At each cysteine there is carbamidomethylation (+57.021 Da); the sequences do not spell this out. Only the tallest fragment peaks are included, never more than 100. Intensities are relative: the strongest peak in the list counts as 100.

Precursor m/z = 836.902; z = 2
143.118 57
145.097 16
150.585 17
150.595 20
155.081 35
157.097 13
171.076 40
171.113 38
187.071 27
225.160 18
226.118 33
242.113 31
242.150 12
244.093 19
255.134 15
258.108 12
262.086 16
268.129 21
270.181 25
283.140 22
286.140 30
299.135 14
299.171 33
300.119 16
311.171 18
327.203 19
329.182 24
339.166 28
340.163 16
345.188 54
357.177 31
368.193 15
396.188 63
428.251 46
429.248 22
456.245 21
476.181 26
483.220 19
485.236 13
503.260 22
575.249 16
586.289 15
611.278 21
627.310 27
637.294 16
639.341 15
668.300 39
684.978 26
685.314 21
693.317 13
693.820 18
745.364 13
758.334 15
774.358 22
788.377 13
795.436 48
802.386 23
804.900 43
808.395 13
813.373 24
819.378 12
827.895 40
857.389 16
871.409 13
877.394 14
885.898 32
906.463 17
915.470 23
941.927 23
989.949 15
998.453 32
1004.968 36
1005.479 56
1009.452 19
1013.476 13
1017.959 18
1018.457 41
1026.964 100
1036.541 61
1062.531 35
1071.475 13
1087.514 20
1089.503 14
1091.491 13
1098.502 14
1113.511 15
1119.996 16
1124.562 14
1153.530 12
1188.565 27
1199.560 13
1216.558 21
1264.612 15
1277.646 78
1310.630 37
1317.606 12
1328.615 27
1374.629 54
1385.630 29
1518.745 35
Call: GP(+15.99)KGETGDLGPM(+15.99)GVP(+15.99)GR - possible, 50%; GP(+15.99)KGETGDLGP(+15.99)MGVP(+15.99)GR - unlikely, 20%
Precursor neutral mass: 1671.789 Da
Fragment assignments for the first candidate: 345.188 -> y3; 745.364 -> y7; 802.386 -> y8; 915.470 -> y9; 1087.514 -> y11; 1188.565 -> y12; 1317.606 -> y13; 1374.629 -> y14; 808.395 -> y16++; 171.076 -> b2; 299.171 -> b3; 485.236 -> b5; 586.289 -> b6; 758.334 -> b8; 871.409 -> b9; 1328.615 -> b14; 1013.476 -> y10-NH3; 1124.562 -> y12-CH4SO; 1310.630 -> y14-CH4SO; 339.166 -> b4-NH3; 1264.612 -> b14-CH4SO; 804.900 -> parent-CH4SO++; 827.895 -> parent-H2O++; 286.140 -> GDL internal

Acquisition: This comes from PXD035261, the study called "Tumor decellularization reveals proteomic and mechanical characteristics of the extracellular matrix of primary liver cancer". The biological source of the sample is Homo sapiens. The peptides come from proteins digested with trypsin. Acquired on Orbitrap Fusion Lumos with HCD.